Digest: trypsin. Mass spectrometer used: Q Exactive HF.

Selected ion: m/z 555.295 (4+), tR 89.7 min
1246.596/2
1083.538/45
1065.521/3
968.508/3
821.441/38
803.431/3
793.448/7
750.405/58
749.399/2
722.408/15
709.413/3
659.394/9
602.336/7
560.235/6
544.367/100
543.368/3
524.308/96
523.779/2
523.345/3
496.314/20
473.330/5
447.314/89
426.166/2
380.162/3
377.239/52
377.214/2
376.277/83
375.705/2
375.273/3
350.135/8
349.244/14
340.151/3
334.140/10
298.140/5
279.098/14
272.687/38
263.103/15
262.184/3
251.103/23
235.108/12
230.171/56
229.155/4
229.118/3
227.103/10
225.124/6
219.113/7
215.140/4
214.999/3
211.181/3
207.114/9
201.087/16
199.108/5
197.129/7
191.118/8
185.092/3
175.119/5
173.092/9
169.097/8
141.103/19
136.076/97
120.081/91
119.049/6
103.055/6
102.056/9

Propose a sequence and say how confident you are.
#1 (tmt)-FFPEAFDYAELDPAK(tmt)	confident

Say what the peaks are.
376.277 is y1 +K(tmt), 447.314 is y2 +A, 544.367 is y3 +P, 272.687 is y3 2+, 659.394 is y4 +D, 377.239 is b1 +(tmt)-F, 524.308 is b2 +F, 750.405 is b4 +PE, 821.441 is b5 +A, 968.508 is b6 +F, 1083.538 is b7 +D, 1246.596 is b8 +Y, 803.431 is b5-H2O, 1065.521 is b7-H2O, 349.244 is a1, 496.314 is a2, 722.408 is a4, 793.448 is a5, 141.103 is int(PA-CO), 169.097 is int(PA), 173.092 is int(EA-CO), 191.118 is int(AF-CO), 199.108 is int(PE-CO), 201.087 is int(EA), 207.114 is int(YA-CO), 219.113 is int(AF), 227.103 is int(PE), 229.118 is int(LD), 235.108 is int(YA), 251.103 is int(DY-CO), 263.103 is int(FD), 279.098 is int(DY), 298.140 is int(PEA), 334.140 is int(AFD), 350.135 is int(DYA), 426.166 is int(FDY), 560.235 is int(PEAFD), 102.056 is Imm-E, 120.081 is Imm-F, 136.076 is Imm-Y, 230.171 is tag ion

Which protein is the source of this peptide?
Smoothelin-like protein 1 (Smtnl1, Q99LM3), residues 385 to 399.